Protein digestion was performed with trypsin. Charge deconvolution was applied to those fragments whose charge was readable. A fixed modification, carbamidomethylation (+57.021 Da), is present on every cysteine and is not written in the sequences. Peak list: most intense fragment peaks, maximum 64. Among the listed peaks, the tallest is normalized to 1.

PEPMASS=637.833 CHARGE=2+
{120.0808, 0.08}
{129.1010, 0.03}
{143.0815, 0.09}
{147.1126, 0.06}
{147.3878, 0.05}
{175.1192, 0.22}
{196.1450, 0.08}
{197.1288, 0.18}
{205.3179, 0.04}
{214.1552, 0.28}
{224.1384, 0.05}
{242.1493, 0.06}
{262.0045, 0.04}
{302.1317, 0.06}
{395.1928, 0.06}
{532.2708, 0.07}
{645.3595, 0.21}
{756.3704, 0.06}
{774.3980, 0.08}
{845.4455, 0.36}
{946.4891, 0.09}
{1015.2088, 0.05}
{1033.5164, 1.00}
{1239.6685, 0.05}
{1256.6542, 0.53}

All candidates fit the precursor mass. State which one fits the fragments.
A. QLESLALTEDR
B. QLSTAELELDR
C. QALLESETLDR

Answer: B
Series b and y, matched ions: 3 for A, 8 for B and 1 for C.

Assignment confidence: near certain, 99%
Fragment annotation: 175.1192 = y1; 214.1552 = a2; 224.1384 = b2-18; 242.1493 = b2; 532.2708 = y4; 645.3595 = y5; 774.3980 = y6; 845.4455 = y7; 946.4891 = y8; 1033.5164 = y9